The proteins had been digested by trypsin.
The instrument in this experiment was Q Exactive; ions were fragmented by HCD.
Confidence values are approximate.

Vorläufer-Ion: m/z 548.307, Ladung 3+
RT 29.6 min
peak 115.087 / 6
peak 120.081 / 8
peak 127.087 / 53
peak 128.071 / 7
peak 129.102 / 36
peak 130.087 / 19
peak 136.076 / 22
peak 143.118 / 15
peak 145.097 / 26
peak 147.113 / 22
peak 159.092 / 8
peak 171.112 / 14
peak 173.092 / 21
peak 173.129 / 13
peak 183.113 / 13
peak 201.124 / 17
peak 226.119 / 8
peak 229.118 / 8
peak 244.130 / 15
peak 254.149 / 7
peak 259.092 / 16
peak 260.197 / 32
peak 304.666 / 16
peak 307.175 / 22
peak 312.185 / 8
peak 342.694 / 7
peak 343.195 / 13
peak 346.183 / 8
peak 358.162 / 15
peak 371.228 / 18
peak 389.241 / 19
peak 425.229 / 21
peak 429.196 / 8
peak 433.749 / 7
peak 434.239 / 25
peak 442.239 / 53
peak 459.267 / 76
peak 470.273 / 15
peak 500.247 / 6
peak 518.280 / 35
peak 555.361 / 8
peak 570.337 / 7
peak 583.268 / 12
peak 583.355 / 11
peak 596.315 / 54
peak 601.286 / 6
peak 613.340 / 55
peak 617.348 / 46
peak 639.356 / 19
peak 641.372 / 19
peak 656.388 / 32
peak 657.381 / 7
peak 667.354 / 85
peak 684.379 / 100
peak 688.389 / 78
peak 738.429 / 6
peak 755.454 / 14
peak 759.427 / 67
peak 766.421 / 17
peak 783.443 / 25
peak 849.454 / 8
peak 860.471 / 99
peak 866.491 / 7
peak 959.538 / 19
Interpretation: RGIDK[Carbamyl]AVTAAVEELK 90%
Modified residues: carbamylation on K5 | Elemental formula: C70H123N21O24 | Theoretical neutral mass: 1641.9050 Da | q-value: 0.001 | Residues the ladder does not order: R1-D4
Peak annotations:
- b6, 684.379
- y8, 860.471
- b6-NH3, 667.354
- y6, 688.389
- y7, 759.427
- b5, 613.340
- b5-NH3, 596.315
- b4, 442.239
- y5, 617.348
- y1-H2O, 129.102
- y4, 518.280
- y2, 260.197
- a6, 656.388
- int TA-CO, 145.097
- b8-NH3++, 434.239
- b7, 783.443
- b5++, 307.175
- y1, 147.113
- int TA, 173.092
- y3, 389.241
- y9, 959.538
- y1-NH3, 130.087
- y3-H2O, 371.228
- b7-NH3, 766.421
- int VT, 201.124
- int EE, 259.092
- int VEE, 358.162
- int GI-CO, 143.118
- int TAA, 244.130
- int GI, 171.112
- a7, 755.454
- int VT-H2O, 183.113
- int VT-CO, 173.129
- int AVTA, 343.195
- int TAA-H2O, 226.119
- int ID, 229.118
- int AVEE, 429.196
- b8-H2O++, 433.749
- b8-H2O, 866.491
- b6++, 342.694